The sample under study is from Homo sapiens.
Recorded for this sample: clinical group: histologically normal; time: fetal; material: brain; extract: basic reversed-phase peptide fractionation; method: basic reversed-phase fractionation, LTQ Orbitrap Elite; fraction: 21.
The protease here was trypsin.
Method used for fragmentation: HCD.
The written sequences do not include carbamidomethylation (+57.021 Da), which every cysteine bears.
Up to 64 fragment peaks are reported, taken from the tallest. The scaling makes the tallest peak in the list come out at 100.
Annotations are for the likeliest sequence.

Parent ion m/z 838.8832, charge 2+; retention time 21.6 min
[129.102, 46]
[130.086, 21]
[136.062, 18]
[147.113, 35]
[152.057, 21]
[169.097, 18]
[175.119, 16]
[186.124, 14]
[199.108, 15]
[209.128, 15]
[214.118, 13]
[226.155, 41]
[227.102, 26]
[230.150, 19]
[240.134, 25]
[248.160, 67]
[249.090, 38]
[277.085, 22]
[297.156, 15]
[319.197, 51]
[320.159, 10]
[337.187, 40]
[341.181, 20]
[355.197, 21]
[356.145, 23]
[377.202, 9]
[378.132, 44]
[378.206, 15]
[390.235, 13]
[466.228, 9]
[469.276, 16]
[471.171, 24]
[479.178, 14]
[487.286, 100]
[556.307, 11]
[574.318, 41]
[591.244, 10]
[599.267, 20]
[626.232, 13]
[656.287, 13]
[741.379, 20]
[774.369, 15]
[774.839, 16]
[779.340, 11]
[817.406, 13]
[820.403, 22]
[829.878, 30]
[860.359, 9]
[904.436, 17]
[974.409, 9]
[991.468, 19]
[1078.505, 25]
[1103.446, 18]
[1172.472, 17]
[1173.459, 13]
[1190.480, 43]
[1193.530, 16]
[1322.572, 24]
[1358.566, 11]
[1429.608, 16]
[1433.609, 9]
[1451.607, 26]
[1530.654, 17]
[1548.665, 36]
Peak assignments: 147.113 [y(1)], 248.160 [y(2)], 319.197 [y(3)], 390.235 [y(4)], 487.286 [y(5)], 574.318 [y(6)], 817.406 [y(8)], 904.436 [y(9)], 991.468 [y(10)], 1078.505 [y(11)], 1193.530 [y(12)], 1322.572 [y(13)], 1451.607 [y(14)], 1548.665 [y(15)], 774.839 [y(15)++], 226.155 [b(2)], 355.197 [b(3)], 599.267 [b(5)], 860.359 [b(8)], 974.409 [b(9)], 1103.446 [b(10)], 1190.480 [b(11)], 1358.566 [b(13)], 1429.608 [b(14)], 1530.654 [b(15)], 129.102 [y(1)-H2O], 130.086 [y(1)-NH3], 230.150 [y(2)-H2O], 469.276 [y(5)-H2O], 556.307 [y(6)-H2O], 1433.609 [y(14)-H2O], 209.128 [b(2)-NH3], 337.187 [b(3)-H2O], 466.228 [b(4)-H2O], 1172.472 [b(11)-H2O], 1173.459 [b(11)-NH3], 829.878 [p-H2O++], 169.097 [internal PA], 199.108 [internal PE-CO], 227.102 [internal PE], 240.134 [internal PAA], 341.181 [internal PAAT], 356.145 [internal PEE], 471.171 [internal PEED]
Match: KPEEDSSSNQ(+0.98)SPAATK [very likely]
Monoisotopic mass: 1675.7537 Da | Mass error: -1.1 ppm | Share of listed intensity explained: 76% | Cleavages seen: 15 of 15 | Protein match: Reticulon-1 (RTN1, Q16799) | Position in protein: 553-568 | Species: Homo sapiens | Observed mass: 1675.752 Da